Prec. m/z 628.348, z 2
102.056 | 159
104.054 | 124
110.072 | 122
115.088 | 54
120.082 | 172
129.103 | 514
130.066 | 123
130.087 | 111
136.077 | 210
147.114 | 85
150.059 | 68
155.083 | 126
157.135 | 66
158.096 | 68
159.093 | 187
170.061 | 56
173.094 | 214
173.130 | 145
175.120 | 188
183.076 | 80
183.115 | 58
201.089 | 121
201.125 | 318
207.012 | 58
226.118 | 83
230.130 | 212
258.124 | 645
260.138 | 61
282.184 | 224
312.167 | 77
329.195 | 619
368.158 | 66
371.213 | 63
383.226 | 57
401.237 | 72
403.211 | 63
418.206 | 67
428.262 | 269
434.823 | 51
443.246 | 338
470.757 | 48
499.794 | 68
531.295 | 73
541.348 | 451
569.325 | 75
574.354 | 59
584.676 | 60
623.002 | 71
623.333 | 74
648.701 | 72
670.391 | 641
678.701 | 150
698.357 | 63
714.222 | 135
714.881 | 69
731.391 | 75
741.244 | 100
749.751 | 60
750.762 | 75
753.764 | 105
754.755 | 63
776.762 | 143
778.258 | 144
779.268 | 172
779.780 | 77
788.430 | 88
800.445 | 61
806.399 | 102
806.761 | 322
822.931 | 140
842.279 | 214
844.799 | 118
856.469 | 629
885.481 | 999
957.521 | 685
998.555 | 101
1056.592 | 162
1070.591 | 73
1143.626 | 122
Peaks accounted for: imm(E) at 102.056 | imm(W) at 159.093 | y1 at 175.120 | a2 at 230.130 | b2 at 258.124 | internal ALP at 282.184 | b3 at 371.213 | y4 at 418.206 | y9²⁺ at 443.246 | y10²⁺ at 499.794 | y5 at 531.295 | y7 at 731.391 | y8 at 788.430 | y9 at 885.481 | y10 at 998.555
Putative IDs:
* WALPGSLLGGER, 99%
Modifications: none
Calculated mass: 1254.6721 Da
Bond coverage: 7 of 11
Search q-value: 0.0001
Source protein: Probable 2-phosphosulfolactate phosphatase (comB, A0A8S0Y060)
Protein's organism: Acididesulfobacillus acetoxydans
Measured neutral mass: 1254.681 Da
Order taken from the database: W1-A2, S6-L7, G9-E11
Likely co-fragmented peptide: LSVTWELVPGR (2+), giving b2 at 201.125 | y3 at 329.195 | y4 at 428.262 | y5 at 541.348 | y6 at 670.391 | y7 at 856.469 | y8 at 957.521 | y9 at 1056.592 | y10 at 1143.626

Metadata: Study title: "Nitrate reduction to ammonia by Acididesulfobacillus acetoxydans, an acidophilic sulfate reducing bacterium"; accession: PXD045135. Organism: Acididesulfobacillus acetoxydans. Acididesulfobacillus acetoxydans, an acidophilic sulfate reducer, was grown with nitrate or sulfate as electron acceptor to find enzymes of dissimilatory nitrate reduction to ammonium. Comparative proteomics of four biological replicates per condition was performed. Experimental condition: strain: DSM 29876; material: cells; medium: anoxic basal medium with glycerol and yeast extract; time: mid-exponential phase; treatment: sulfate as electron acceptor (20 mM sulfate). Protease for the digest: trypsin. Instrument and fragmentation method: Orbitrap Exploris 480, HCD.